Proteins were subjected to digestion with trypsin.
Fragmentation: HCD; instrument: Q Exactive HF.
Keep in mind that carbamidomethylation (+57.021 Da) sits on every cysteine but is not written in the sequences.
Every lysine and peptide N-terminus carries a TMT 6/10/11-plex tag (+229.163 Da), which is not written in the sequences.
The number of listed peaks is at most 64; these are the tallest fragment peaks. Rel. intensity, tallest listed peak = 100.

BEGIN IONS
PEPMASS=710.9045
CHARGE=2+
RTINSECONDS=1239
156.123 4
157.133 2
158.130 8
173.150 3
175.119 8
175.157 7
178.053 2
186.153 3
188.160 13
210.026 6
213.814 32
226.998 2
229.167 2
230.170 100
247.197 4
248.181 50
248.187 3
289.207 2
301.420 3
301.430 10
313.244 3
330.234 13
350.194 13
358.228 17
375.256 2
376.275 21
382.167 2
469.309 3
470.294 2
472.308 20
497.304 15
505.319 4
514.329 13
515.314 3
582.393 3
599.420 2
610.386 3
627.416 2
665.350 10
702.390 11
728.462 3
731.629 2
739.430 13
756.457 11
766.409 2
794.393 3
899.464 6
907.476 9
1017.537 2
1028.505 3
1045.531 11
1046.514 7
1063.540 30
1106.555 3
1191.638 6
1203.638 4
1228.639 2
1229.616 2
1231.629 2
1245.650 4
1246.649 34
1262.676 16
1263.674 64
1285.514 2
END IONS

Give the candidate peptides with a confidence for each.
QRLECEK
How sure: confident
Runners-up: none in contention

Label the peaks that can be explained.
whole tag (230.170) | a1 (330.234) | b1 (358.228) | y1 (376.275) | b2-NH3 (497.304) | y2 (505.319) | b2 (514.329) | a3 (599.420) | b3-NH3 (610.386) | b3 (627.416) | y3 (665.350) | prec-NH3 2+ (702.390) | a4 (728.462) | b4-NH3 (739.430) | b4 (756.457) | y4 (794.393) | b5-NH3 (899.464) | y5 (907.476) | a6 (1017.537) | b6-NH3 (1028.505) | b6 (1045.531)

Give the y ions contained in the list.
y1, y2, y3, y4 and y5.

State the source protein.
Desmoplakin (Dsp, E9Q557), residues 1863 to 1869.